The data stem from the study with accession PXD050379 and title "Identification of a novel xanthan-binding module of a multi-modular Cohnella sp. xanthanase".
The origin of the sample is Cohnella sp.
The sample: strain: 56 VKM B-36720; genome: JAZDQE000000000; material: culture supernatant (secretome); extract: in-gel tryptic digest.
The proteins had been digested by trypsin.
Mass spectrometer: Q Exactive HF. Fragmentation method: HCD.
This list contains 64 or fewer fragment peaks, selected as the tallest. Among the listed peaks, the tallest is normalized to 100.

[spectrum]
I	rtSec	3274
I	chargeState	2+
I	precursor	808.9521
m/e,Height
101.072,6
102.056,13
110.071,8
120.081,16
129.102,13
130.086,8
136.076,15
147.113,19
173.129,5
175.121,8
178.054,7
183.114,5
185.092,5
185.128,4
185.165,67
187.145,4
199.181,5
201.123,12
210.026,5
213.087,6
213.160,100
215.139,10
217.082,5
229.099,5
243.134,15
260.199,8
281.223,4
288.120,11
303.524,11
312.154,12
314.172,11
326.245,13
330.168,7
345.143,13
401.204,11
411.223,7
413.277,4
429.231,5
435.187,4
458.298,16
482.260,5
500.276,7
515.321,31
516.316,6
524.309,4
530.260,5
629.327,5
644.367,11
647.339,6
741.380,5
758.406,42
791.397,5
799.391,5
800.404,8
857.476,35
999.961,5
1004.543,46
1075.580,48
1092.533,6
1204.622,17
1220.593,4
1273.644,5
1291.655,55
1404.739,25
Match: LVISEAFVNEGPTLK
Confidence in the match: near certain
Modifications: none; Chemical formula: C74H121N17O23; Calculated monoisotopic mass: 1615.8821 Da; Mass error: +4.7 ppm; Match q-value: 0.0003; Protein match: Large ribosomal subunit protein uL22 (rplV, A0ABT6T990); Protein positions: 71-85; Measured neutral mass: 1615.890 Da; Order not fixed by the main ion series: L1-V2, P12-T13
Fragment annotation: 102.06 imm. E, 120.08 imm. F, 129.10 y1-H2O, 130.09 y1-NH3, 147.11 y1, 173.13 int. IS-CO, 183.11 int. IS-H2O, 185.17 a2, 187.15 int. TL-CO, 201.12 int. IS, 213.16 b2, 215.14 int. TL, 217.08 int. SE, 260.20 y2, 288.12 int. SEA, 312.15 int. ISE-H2O, 326.25 b3, 330.17 int. ISE, 401.20 int. ISEA, 413.28 b4, 435.19 int. SEAF, 458.30 y4, 515.32 y5, 524.31 b5-H2O, 644.37 y6, 741.38 y7-NH3, 758.41 y7, 857.48 y8, 1004.54 y9, 1075.58 y10, 1204.62 y11, 1273.64 y12-H2O, 1291.66 y12, 1404.74 y13